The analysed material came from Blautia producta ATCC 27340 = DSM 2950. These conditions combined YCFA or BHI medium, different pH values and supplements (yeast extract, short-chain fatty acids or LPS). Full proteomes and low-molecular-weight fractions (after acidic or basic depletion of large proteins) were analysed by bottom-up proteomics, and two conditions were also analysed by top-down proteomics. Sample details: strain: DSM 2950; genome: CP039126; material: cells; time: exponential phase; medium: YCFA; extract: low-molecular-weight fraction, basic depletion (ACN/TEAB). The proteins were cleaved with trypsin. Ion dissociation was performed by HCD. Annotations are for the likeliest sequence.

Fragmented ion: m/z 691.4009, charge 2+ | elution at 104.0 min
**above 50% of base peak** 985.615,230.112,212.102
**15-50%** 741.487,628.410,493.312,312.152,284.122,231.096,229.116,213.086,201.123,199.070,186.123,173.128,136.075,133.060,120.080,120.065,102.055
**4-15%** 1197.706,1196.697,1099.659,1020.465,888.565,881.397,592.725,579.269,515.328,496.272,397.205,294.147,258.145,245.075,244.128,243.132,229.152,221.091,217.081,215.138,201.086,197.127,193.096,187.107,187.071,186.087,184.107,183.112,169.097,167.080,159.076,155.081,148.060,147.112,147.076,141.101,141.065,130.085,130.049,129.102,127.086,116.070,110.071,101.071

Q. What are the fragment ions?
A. 120.080 [immonium F], 186.087 [b2+], 493.312 [y8++], 515.328 [y4+], 628.410 [y5+], 888.565 [y7+], 985.615 [y8+], 1099.659 [y9+]

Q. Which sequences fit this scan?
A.
* ANPNPFLINILR: 99%